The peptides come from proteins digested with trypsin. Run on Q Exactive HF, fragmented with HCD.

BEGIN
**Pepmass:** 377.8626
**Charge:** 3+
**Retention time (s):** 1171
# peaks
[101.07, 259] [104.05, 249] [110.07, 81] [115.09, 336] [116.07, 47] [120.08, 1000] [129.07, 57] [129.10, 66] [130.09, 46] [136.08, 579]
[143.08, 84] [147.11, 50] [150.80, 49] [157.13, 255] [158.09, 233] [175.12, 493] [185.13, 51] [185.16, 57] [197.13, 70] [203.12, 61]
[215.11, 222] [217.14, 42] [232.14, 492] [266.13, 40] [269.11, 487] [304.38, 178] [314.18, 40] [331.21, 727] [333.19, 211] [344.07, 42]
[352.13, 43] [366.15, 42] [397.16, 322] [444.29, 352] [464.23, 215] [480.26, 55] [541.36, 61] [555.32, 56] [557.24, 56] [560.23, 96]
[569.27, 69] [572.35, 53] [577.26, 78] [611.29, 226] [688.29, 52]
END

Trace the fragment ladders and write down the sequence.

Precursor m/z 377.8626, charge 3+, neutral mass 1130.566 Da.

y ladder as read from the C-terminus, with water plus a proton (19.018) as the base:
y1 175.12: +156.10 = R
y2 232.14: +57.02 = G
y3 331.21: +99.07 = V
y4 444.29: +113.08 = L/I
y5 572.35: +128.06 = Q
MH+ minus the last y ion: 559.22 = a stretch that the mass alone does not identify

The b series is read from the N-terminus and starts from a proton (1.007):
b2 269.11: +268.10 = a mass that would fit H + M
b3 397.16: +128.05 = Q
b4 560.23: +163.07 = Y
b5 688.29: +128.06 = Q

So far the sequence reads [268.10]QYQLVGR, with masses in place of the unread parts. I and L are not distinguished.

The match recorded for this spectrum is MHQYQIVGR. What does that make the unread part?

MH weighs 268.099, for the gap of 268.10.
Whole peptide: calculated 1130.565 Da, measured 1130.566.

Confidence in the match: almost certain
Peak identities:
mz,ion
175.12,y1
232.14,y2
331.21,y3
444.29,y4
572.35,y5
269.11,b2
397.16,b3
560.23,b4
688.29,b5
158.09,y1-NH3
215.11,y2-NH3
314.18,y3-NH3
555.32,y5-NH3
266.13,HQ internal
557.24,HQYQ internal
101.07,Q immonium
104.05,M immonium
110.07,H immonium
136.08,Y immonium